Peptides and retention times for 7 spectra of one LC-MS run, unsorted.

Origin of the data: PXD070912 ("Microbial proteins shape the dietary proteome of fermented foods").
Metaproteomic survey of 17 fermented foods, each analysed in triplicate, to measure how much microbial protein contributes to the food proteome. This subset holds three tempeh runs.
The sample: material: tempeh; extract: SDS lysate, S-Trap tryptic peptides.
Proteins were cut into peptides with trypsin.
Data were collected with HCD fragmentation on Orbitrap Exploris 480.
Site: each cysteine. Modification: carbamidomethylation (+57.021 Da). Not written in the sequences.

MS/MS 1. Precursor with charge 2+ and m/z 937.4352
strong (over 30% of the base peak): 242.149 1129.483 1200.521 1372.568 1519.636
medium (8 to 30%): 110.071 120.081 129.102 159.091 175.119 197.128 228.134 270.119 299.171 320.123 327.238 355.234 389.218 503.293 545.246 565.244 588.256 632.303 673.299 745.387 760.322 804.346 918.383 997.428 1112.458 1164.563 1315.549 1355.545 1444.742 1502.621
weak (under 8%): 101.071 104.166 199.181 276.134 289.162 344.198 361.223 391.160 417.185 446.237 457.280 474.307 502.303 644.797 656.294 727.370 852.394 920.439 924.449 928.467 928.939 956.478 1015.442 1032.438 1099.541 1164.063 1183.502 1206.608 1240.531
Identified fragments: 242.149: b3; 1129.483: y9; 1372.568: y12; 1519.636: y13; 1200.521: y10; 355.234: b4; 327.238: a4; 1112.458: y9-NH3; 1315.549: y11; 120.081: immonium F; 565.244: y9^2; 270.119: y2; 760.322: y13^2; 673.299: y5; 1502.621: y13-NH3; 804.346: y6; 545.246: y4; 110.071: immonium H; 1355.545: y12-NH3; 320.123: internal-FGD; 745.387: b8; 918.383: y7; 276.134: internal-QF; 474.307: a5; 417.185: y3; 502.303: b5; 1183.502: y10-NH3; 391.160: internal-FGDA; 1032.438: y8; 727.370: b8-H2O; 101.071: a2; 956.478: b10
Match: GALIFGDAPNNMQQFHN (99%)
RT (min): 82.6

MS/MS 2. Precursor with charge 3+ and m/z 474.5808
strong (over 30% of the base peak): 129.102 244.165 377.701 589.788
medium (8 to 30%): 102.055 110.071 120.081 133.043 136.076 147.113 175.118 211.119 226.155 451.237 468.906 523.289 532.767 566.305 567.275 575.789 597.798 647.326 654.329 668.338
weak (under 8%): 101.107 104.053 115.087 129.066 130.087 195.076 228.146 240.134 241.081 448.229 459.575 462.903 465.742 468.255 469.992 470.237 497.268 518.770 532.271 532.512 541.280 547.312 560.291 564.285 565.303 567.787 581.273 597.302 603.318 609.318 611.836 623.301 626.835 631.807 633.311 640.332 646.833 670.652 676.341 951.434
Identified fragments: 589.788: b10^2; 129.102: y1-H2O; 377.701: b7^2; 244.165: y2; 532.767: b9^2; 136.076: immonium Y; 597.798: y10^2; 468.906: parent-NH3^3; 451.237: b8^2; 147.113: y1; 211.119: b2-NH3; 226.155: y2-H2O; 120.081: immonium F; 668.338: y5; 130.087: y1-NH3; 228.146: b2; 581.273: b10-NH3^2; 101.107: immonium K
Match: ARPSRADFYNPK (99%)
RT (min): 36.2

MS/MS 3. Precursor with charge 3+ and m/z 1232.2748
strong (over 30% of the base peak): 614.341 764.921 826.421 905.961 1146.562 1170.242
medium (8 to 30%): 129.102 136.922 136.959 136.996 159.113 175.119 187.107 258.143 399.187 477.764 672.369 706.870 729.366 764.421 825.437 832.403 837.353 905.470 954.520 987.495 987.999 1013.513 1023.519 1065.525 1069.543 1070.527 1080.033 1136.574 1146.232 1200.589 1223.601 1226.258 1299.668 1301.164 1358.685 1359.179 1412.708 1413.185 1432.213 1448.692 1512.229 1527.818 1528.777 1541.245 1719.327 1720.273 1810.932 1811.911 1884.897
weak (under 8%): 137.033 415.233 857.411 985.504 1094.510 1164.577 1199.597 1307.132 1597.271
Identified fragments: 1146.562: y30^3; 614.341: y5; 826.421: y7; 905.961: y16^2; 1170.242: y31^3; 187.107: b2; 1200.589: y10; 1359.179: y24^2 M+1; 954.520: y8; 1301.164: y23^2; 1810.932: y16; 1512.229: y26^2; 159.113: a2; 1069.543: y9; 477.764: y8^2; 1541.245: b28^2; 1358.685: y24^2; 1299.668: y11; 987.999: y17^2 M+1; 258.143: b3; 706.870: y12^2; 1884.897: b17; 672.369: b7; 1432.213: y25^2; 175.119: y1; 832.403: b8; 1719.327: y30^2; 1136.574: y20^2; 399.187: internal-PSVD; 729.366: y6; 987.495: y17^2; 1226.258: parent-H2O^3; 1080.033: y19^2; 415.233: internal-VAPF; 1597.271: y28^2; 1094.510: b10
Match: SVAPFGLCFN[Deamidated]SNKINAYPSVDLVMDKPN[Deamidated]GPVWR (98%)
RT (min): 108.0

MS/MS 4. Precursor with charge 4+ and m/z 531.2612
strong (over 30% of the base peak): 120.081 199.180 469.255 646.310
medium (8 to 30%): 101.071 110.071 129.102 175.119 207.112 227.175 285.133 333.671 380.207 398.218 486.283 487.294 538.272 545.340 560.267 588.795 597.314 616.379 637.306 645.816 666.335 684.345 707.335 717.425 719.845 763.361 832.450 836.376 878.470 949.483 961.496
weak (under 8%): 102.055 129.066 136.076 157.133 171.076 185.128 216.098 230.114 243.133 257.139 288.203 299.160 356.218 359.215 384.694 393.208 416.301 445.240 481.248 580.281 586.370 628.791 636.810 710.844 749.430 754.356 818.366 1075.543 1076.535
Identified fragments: 120.081: immonium F; 646.310: y11^2; 469.255: b4; 666.335: b6-H2O; 285.133: b2; 588.795: y10^2; 637.306: y11-H2O^2; 597.314: b5; 832.450: y7; 398.218: b3; 538.272: y9^2; 684.345: b6; 101.071: immonium Q; 110.071: immonium H; 717.425: y6; 961.496: y8; 333.671: b6-H2O^2; 719.845: y12^2; 175.119: y1; 380.207: b3-H2O; 763.361: y13^2; 545.340: y4; 616.379: y5; 216.098: internal-QS; 288.203: y2; 185.128: internal-LA; 580.281: b5-NH3; 1075.543: y9; 299.160: b5^2; 481.248: y8^2; 416.301: y3; 257.139: a2; 710.844: y12-H2O^2; 359.215: y6^2; 754.356: y13-H2O^2; 157.133: internal-LA-CO; 102.055: immonium E
Match: HFLAQSFN[Deamidated]TNEDTAEKLR (95%)
RT (min): 57.5

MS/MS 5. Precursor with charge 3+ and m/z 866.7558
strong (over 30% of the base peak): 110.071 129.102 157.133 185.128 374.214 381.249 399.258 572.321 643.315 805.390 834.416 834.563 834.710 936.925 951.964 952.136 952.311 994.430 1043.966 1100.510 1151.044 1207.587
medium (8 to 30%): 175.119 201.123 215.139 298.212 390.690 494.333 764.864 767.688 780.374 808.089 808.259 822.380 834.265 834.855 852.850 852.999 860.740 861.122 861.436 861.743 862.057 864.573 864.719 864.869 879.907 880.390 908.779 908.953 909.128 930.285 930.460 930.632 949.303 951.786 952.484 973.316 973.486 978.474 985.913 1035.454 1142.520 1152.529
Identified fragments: 643.315: y6; 1043.966: y18^2; 994.430: y17^2; 157.133: a2; 185.128: b2; 1100.510: y19^2; 110.071: immonium H; 936.925: y16^2; 381.249: b4-H2O; 399.258: b4; 374.214: y3; 298.212: b3; 494.333: b5-H2O; 822.380: y14^2; 780.374: y7; 767.688: y20^3; 978.474: b17^2; 985.913: y17-NH3^2; 764.864: y13^2; 215.139: internal-LT; 390.690: y7^2; 1142.520: y20-NH3^2; 175.119: y1; 1035.454: y18-NH3^2
Match: AILTLVN[Deamidated]NDDRDSYNLHPGDAQR (90%); else AILTLVNN[Deamidated]DDRDSYNLHPGDAQR (5%)
RT (min): 66.9

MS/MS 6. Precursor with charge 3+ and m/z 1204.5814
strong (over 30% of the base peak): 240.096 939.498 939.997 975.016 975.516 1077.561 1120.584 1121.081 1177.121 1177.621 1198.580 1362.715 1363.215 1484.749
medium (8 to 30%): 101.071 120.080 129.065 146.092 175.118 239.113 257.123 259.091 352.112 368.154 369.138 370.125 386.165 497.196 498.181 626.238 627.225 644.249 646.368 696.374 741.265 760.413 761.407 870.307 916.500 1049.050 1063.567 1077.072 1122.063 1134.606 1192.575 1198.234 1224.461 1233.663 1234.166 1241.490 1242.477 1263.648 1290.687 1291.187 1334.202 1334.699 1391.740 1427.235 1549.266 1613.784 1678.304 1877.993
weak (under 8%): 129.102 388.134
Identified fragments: 1198.580: parent-H2O^3; 939.997: y16^2 M+1; 1121.081: y20^2 M+1; 1363.215: y25^2 M+1; 1177.621: y21^2 M+1; 939.498: y16^2; 1120.584: y20^2; 1177.121: y21^2; 975.516: y17^2 M+1; 1362.715: y25^2; 1484.749: y27^2; 240.096: b2-NH3; 975.016: y17^2; 257.123: b2; 1077.072: y19^2; 916.500: y8; 369.138: b3-NH3; 1263.648: y11; 1063.567: y9; 498.181: b4-NH3; 1291.187: y23^2 M+1; 259.091: internal-EE; 1234.166: y22^2 M+1; 1242.477: b11-NH3; 870.307: b7-H2O; 1134.606: y10; 175.118: y1; 1334.699: y24^2 M+1; 1678.304: y30^2; 1549.266: y28^2; 760.413: y6; 627.225: b5-NH3; 1427.235: y26^2; 1241.490: b11-H2O; 1613.784: y29^2; 1290.687: y23^2; 386.165: b3; 1233.663: y22^2; 120.080: immonium F; 1391.740: y12; 239.113: b2-H2O; 741.265: b6-H2O; 696.374: y12^2; 101.071: a1; 626.238: b5-H2O; 644.249: b5; 368.154: b3-H2O; 646.368: y5; 497.196: b4-H2O; 1334.202: y24^2; 1877.993: y16; 370.125: internal-EEE-H2O; 388.134: internal-EEE
Match: QQEEEN[Deamidated]EGSNILSGFAPEFLKEAFGVNMQIVR (85%); else QQEEENEGSN[Deamidated]ILSGFAPEFLKEAFGVNMQIVR (10%)
RT (min): 118.8

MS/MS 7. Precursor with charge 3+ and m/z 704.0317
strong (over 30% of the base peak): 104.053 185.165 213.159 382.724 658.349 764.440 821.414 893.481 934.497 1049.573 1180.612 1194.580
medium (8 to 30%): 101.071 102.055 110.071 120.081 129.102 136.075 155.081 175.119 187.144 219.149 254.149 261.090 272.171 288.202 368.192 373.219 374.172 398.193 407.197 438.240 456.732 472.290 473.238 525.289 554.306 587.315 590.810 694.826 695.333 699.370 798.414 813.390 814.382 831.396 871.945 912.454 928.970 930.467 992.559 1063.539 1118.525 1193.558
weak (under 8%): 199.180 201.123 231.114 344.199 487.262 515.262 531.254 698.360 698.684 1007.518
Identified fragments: 764.440: y6; 1049.573: y9; 893.481: y7; 1180.612: y10; 382.724: y6^2; 104.053: immonium M; 155.081: b2; 120.081: immonium F; 930.467: b10; 1118.525: b12; 110.071: immonium H; 813.390: b9-H2O; 438.240: y7-H2O^2; 831.396: b9; 912.454: b10-H2O; 554.306: y4; 590.810: y10^2; 175.119: y1; 102.055: immonium E; 798.414: y15^2; 368.192: b4; 254.149: b3; 288.202: y2; 992.559: y8; 871.945: y16^2; 928.970: y17^2; 525.289: y9^2; 515.262: b5; 231.114: internal-VM; 487.262: a5; 201.123: internal-TV; 698.360: parent-NH3^3
Match: PGVNFGGTTVMGVEPLHELR (99%)
RT (min): 81.3